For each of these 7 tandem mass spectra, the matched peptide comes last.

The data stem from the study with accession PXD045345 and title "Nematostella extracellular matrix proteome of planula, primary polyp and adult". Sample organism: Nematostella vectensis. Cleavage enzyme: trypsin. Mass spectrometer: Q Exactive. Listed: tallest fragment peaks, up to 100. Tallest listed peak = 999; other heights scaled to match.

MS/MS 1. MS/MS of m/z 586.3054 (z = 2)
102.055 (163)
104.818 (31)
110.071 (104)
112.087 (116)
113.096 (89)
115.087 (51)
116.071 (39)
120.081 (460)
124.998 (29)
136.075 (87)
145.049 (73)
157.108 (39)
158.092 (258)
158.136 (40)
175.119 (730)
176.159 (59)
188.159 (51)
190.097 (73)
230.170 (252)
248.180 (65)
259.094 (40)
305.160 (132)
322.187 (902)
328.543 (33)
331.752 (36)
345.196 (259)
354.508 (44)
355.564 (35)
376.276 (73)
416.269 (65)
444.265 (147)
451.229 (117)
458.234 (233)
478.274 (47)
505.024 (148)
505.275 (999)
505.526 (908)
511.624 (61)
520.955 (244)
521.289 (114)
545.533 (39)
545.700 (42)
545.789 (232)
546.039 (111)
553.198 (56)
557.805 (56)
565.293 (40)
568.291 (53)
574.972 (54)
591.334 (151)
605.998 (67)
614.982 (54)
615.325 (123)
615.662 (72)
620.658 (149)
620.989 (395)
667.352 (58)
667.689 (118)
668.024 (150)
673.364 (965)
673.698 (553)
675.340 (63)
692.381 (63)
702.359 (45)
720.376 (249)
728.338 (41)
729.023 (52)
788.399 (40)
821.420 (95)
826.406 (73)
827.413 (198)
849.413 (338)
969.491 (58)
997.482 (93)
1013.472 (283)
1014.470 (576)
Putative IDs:
1. [+229.1629]-DVFEEFR selected as M+1 0.98
Observed mass: 1170.596 Da (M+1 peak); Order taken from the database: none
Ions assigned: 102.055: E immonium, 112.087: R-NH3 immonium, 120.081: F immonium, 157.108: y_1-H2O, 158.092: y_1-NH3, 175.119: y_1, 230.170: tag ion, 305.160: y_2-NH3, 322.187: y_2, 345.196: b_1, 416.269: a_2, 444.265: b_2, 451.229: y_3, 591.334: b_3, 692.381: a_4, 702.359: b_4-H2O, 720.376: b_4, 821.420: a_5, 826.406: y_6, 827.413: y_6 isotope, 849.413: b_5

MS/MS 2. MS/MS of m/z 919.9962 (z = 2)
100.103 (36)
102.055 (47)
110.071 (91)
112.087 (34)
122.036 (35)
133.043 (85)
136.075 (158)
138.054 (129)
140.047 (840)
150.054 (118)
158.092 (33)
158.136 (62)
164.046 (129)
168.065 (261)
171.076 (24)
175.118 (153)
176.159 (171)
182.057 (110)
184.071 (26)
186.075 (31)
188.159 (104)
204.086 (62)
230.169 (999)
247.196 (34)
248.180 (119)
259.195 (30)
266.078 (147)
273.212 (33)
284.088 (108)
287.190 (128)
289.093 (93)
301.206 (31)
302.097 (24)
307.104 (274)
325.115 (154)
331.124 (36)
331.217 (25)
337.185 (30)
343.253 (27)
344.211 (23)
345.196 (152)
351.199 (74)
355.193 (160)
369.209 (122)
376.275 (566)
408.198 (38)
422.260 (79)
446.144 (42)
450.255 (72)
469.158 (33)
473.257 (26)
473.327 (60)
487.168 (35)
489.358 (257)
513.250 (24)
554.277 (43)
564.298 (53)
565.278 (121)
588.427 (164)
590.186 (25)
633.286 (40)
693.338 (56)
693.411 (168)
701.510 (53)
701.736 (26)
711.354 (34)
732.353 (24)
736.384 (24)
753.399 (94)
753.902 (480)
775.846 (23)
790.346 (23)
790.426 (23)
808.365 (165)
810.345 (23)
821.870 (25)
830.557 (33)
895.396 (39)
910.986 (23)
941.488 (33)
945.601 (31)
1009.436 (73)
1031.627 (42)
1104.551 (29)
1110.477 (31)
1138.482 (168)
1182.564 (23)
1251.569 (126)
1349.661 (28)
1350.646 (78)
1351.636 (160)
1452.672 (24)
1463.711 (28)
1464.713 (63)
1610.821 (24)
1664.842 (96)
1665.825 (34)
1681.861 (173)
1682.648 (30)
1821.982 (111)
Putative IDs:
1. [+229.1629]-GYNEN[+0.9840]SNEIVLK[+229.1629] 0.98
Observed mass: 1837.978 Da; Order taken from the database: none
Ions assigned: 102.055: E immonium, 136.075: Y immonium, 230.169: tag ion, 259.195: a_1, 287.190: b_1, 331.124: internal-SNE, 376.275: y_1, 422.260: a_2, 450.255: b_2, 489.358: y_2, 564.298: b_3, 588.427: y_3, 693.338: b_4, 701.510: y_4, 808.365: b_5, 830.557: y_5, 895.396: b_6, 910.986: prec-H2O++, 1009.436: b_7, 1031.627: y_7, 1138.482: b_8, 1251.569: b_9, 1463.711: b_11

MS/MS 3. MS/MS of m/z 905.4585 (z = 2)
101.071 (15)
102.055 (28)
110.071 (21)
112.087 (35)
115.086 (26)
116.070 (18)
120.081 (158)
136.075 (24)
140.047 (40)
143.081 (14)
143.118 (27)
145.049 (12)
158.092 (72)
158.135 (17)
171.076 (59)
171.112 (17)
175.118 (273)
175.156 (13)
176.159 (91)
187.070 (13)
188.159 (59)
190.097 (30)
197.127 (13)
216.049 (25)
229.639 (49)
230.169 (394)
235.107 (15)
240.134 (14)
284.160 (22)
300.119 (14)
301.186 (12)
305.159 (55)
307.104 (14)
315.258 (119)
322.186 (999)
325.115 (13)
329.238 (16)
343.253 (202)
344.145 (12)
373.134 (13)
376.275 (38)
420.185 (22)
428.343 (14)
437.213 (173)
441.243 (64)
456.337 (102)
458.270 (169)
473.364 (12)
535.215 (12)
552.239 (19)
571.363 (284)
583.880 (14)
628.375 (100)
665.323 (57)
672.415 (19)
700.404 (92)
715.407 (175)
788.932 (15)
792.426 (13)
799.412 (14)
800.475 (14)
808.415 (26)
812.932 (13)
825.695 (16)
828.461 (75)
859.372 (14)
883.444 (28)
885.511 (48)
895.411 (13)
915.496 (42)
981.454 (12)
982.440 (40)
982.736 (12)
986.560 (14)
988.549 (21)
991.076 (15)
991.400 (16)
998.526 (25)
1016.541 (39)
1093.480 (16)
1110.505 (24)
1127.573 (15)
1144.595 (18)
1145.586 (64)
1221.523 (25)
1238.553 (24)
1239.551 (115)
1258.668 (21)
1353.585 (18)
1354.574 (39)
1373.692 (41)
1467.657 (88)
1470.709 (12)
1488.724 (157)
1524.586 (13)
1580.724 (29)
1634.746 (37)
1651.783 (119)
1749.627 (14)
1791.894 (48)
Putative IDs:
1. [+229.1629]-LLDEQSTQ[+0.9840]IDDFR 0.99
Observed mass: 1808.902 Da; Order taken from the database: none
Ions assigned: 101.071: Q immonium, 102.055: E immonium, 112.087: R-NH3 immonium, 120.081: F immonium, 158.092: y_1-NH3, 175.118: y_1, 230.169: tag ion, 305.159: y_2-NH3, 315.258: a_1, 322.186: y_2, 343.253: b_1, 344.145: internal-IDD, 373.134: internal-DEQ, 420.185: y_3-NH3, 428.343: a_2, 437.213: y_3, 456.337: b_2, 535.215: y_4-NH3, 552.239: y_4, 571.363: b_3, 665.323: y_5, 672.415: a_4, 700.404: b_4, 828.461: b_5, 895.411: y_7, 915.496: b_6, 982.440: y_8, 988.549: a_7, 998.526: b_7-H2O, 1016.541: b_7, 1093.480: y_9-NH3, 1110.505: y_9, 1127.573: b_8-H2O, 1145.586: b_8, 1221.523: y_10-H2O, 1239.551: y_10, 1258.668: b_9, 1354.574: y_11, 1373.692: b_10, 1467.657: y_12, 1470.709: b_11-H2O, 1488.724: b_11

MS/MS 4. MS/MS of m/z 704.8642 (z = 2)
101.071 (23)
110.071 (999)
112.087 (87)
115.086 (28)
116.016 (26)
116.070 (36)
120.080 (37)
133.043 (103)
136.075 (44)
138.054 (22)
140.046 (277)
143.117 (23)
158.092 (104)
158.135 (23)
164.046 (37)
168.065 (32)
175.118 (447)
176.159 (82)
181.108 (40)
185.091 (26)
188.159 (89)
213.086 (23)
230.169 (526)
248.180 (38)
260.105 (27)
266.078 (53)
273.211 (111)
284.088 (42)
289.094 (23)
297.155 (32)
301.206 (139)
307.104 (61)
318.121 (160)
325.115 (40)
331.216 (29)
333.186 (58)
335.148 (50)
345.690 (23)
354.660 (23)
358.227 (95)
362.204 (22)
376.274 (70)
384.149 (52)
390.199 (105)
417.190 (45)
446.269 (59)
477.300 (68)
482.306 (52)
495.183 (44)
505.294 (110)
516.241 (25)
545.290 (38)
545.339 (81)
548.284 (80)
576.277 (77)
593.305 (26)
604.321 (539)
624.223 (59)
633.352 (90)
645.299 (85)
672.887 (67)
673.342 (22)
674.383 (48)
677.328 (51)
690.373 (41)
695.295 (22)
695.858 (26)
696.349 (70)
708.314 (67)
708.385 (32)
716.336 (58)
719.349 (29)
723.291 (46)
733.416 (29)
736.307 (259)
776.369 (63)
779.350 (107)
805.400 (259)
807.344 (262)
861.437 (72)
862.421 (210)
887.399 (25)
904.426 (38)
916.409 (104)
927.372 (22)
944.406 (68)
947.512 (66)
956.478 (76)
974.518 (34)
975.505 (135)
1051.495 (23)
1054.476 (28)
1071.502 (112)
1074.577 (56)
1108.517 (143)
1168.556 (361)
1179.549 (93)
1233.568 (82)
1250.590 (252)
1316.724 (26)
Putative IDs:
1. [+229.1629]-AGFQGN[+0.9840]GIVC[+57.0215]R 0.99
Observed mass: 1407.714 Da; Order taken from the database: none
Ions assigned: 101.071: Q immonium, 112.087: R-NH3 immonium, 120.080: F immonium, 133.043: C(cam) immonium, 158.092: y_1-NH3, 175.118: y_1, 230.169: tag ion, 273.211: a_1, 301.206: b_1, 318.121: y_2-NH3, 335.148: y_2, 358.227: b_2, 417.190: y_3-NH3, 477.300: a_3, 505.294: b_3, 604.321: y_5, 633.352: b_4, 673.342: b_5-NH3, 690.373: b_5, 695.858: prec-H2O++, 696.349: prec-NH3++, 719.349: y_6, 776.369: y_7, 805.400: b_6, 862.421: b_7, 887.399: y_8-NH3, 904.426: y_8, 947.512: a_8, 975.505: b_8, 1051.495: y_9, 1074.577: b_9, 1108.517: y_10

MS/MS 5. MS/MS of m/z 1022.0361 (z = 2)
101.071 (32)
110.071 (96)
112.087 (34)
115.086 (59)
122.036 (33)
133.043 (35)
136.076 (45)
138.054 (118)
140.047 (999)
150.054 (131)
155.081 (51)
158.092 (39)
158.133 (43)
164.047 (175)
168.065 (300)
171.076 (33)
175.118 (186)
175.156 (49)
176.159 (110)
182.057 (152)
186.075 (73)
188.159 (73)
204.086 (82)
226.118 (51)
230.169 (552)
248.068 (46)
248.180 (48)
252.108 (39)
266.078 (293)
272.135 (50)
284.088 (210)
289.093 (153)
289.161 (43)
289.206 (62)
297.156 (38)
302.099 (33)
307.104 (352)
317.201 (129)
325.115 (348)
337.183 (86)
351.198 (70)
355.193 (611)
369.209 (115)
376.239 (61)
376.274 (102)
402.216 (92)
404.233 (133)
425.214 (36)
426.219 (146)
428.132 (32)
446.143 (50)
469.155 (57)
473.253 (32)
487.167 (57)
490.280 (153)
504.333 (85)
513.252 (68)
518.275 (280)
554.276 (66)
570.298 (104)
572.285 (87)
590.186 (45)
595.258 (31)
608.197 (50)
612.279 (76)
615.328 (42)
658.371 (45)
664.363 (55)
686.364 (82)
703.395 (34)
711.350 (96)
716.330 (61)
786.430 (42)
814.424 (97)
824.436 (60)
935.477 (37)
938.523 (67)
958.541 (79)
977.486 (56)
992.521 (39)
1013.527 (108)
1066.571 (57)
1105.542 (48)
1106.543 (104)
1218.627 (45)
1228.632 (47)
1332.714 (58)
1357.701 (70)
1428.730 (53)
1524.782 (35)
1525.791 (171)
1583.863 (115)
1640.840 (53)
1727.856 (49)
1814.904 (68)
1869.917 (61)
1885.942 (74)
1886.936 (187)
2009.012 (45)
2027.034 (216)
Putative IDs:
1. [+229.1629]-SSNPAQYQIIVGEHNR selected as M+1 0.99
Observed mass: 2042.058 Da (M+1 peak); Order taken from the database: G12-E13
Ions assigned: 101.071: Q immonium, 110.071: H immonium, 112.087: R-NH3 immonium, 136.076: Y immonium, 158.092: y_1-NH3, 175.118: y_1, 230.169: tag ion, 272.135: y_2-NH3, 289.161: y_2, 289.206: a_1, 297.156: internal-PAQ, 317.201: b_1, 376.239: a_2, 404.233: b_2, 426.219: y_3, 490.280: a_3, 518.275: b_3, 595.258: y_5-NH3, 612.279: y_5, 615.328: b_4, 658.371: a_5, 686.364: b_5, 711.350: y_6, 786.430: a_6, 814.424: b_6, 824.436: y_7, 977.486: b_7, 1105.542: b_8, 1106.543: b_8 isotope, 1218.627: b_9, 1228.632: y_10, 1524.782: y_13, 1525.791: y_13 isotope

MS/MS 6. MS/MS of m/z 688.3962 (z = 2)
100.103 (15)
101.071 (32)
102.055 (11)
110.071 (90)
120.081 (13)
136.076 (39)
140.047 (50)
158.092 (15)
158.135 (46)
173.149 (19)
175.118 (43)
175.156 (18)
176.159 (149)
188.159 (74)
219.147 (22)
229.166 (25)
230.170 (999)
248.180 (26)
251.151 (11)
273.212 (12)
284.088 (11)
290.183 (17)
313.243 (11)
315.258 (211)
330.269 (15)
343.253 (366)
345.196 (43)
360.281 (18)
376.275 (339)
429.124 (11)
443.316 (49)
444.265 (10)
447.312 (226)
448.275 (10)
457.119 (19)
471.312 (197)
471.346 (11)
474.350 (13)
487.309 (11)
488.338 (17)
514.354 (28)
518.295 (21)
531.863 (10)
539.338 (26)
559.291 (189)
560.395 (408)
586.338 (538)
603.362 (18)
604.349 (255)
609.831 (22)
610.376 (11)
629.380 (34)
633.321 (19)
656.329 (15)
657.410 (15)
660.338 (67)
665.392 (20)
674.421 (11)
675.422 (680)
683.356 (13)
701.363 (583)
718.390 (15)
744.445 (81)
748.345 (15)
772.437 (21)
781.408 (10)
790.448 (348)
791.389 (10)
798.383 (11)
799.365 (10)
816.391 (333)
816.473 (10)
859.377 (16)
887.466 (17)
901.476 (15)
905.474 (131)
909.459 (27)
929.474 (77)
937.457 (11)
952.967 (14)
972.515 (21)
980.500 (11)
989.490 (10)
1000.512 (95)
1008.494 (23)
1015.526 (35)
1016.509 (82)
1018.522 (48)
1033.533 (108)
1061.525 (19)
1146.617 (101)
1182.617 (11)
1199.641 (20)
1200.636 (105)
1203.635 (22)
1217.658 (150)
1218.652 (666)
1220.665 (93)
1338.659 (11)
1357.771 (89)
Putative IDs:
1. [+229.1629]-LQDN[+0.9840]DIAK[+229.1629] 0.99
Observed mass: 1374.778 Da; Order taken from the database: none
Ions assigned: 101.071: Q immonium, 230.170: tag ion, 315.258: a_1, 343.253: b_1, 376.275: y_1, 443.316: a_2, 447.312: y_2, 471.312: b_2, 560.395: y_3, 586.338: b_3, 657.410: y_4-H2O, 675.422: y_4, 683.356: b_4-H2O, 701.363: b_4, 772.437: y_5-H2O, 790.448: y_5, 798.383: b_5-H2O, 799.365: b_5-NH3, 816.391: b_5, 887.466: y_6-H2O, 901.476: a_6, 905.474: y_6, 929.474: b_6, 972.515: a_7, 1000.512: b_7, 1015.526: y_7-H2O, 1016.509: y_7-NH3, 1033.533: y_7

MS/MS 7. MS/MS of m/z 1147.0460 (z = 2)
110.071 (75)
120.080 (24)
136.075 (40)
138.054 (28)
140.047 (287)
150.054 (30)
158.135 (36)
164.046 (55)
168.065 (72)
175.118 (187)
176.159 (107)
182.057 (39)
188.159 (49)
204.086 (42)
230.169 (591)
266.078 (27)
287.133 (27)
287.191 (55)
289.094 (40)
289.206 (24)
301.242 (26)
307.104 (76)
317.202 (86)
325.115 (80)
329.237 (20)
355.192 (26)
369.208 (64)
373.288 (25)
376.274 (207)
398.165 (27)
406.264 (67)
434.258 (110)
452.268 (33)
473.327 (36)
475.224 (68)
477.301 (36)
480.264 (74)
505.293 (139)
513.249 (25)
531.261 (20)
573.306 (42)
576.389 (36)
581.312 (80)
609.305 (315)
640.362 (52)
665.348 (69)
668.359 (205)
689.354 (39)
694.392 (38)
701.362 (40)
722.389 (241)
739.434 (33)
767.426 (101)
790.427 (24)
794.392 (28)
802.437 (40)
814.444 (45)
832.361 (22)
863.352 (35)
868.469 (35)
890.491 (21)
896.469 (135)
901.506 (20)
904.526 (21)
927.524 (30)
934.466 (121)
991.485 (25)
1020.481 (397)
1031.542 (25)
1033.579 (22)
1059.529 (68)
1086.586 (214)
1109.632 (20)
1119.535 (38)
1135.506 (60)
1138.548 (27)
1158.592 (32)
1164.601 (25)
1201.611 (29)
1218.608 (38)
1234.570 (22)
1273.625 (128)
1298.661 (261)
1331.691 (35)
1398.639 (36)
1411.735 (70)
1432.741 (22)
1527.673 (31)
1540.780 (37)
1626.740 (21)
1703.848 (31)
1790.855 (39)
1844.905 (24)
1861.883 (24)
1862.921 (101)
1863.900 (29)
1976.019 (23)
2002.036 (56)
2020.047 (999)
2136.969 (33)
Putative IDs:
1. [+229.1629]-GFAYVEYVDPEEC[+57.0215]EK[+229.1629] 0.90
Observed mass: 2292.077 Da; Order taken from the database: P10-E11, C13-E14
Ions assigned: 120.080: F immonium, 136.075: Y immonium, 230.169: tag ion, 287.191: b_1, 376.274: y_1, 406.264: a_2, 434.258: b_2, 477.301: a_3, 505.293: b_3, 640.362: a_4, 665.348: y_3, 668.359: b_4, 739.434: a_5, 767.426: b_5, 794.392: y_4, 868.469: a_6, 896.469: b_6, 1020.481: y_6, 1031.542: a_7, 1059.529: b_7, 1135.506: y_7, 1138.548: prec-NH3++, 1158.592: b_8, 1234.570: y_8, 1273.625: b_9